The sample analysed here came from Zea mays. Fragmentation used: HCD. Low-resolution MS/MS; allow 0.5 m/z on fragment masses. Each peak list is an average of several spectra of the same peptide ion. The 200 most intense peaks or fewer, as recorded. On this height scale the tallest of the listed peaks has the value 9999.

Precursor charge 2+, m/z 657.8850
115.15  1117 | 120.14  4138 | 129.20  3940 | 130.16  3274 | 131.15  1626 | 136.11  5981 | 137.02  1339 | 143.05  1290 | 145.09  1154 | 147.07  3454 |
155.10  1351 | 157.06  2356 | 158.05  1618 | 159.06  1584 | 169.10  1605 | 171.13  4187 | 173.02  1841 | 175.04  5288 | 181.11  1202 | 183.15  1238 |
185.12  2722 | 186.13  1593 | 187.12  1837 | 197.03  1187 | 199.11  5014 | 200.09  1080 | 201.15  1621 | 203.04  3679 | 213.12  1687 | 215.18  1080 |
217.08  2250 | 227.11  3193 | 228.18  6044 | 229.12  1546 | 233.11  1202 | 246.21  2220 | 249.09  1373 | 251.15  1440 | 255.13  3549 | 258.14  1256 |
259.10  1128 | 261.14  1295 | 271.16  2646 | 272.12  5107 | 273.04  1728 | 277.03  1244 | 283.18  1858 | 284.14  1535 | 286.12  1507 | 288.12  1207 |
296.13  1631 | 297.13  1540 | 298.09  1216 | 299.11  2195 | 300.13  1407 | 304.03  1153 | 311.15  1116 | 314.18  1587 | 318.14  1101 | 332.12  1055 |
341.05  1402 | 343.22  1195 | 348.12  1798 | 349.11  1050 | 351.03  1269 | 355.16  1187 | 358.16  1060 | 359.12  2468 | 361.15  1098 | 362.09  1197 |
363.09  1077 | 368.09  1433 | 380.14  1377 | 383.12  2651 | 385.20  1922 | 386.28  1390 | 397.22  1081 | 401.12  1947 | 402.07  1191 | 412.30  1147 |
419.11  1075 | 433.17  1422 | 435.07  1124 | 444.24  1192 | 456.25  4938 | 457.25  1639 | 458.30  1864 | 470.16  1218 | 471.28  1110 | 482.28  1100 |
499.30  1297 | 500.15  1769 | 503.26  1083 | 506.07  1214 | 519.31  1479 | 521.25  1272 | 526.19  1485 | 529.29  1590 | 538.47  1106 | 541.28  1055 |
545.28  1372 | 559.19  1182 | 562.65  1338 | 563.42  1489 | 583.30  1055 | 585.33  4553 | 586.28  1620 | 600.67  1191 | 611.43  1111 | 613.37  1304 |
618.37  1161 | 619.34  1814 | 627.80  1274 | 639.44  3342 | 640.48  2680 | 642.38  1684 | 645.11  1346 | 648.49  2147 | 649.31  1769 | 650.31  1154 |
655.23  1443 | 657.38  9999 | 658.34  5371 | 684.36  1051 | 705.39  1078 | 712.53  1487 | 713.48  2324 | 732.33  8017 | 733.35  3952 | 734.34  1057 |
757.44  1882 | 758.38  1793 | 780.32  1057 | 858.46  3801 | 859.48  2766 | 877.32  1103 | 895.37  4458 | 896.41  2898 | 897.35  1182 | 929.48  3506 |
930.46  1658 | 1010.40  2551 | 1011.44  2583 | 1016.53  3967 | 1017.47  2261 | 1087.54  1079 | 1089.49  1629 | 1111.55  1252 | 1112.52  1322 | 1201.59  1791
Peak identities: 147.07: y1 +K; 246.21: y2 +V; 359.12: y3 +L; 458.30: y4 +V; 529.29: y5 +A; 642.38: y6 +I; 757.44: y7 +D; 858.46: y8 +T; 929.48: y9 +A; 1016.53: y10 +S; 1087.54: y11 +A; 1201.59: y13 +GG; 171.13: b2 +LG; 228.18: b3 +G; 299.11: b4 +A; 368.09: b5-H2O; 655.23: b8-H2O; 143.05: a2; 271.16: a4; 358.16: a5; 930.46: y9 isotope; 1017.47: y10 isotope
Candidate: LGGASATDIAVLVK (0.99)
Modifications: none
Elemental formula: C58H103N15O19
Calculated mass: 1313.7555 Da
Share of listed intensity explained: 18%
Bond coverage: 13 of 13
Stretches of unproven order: none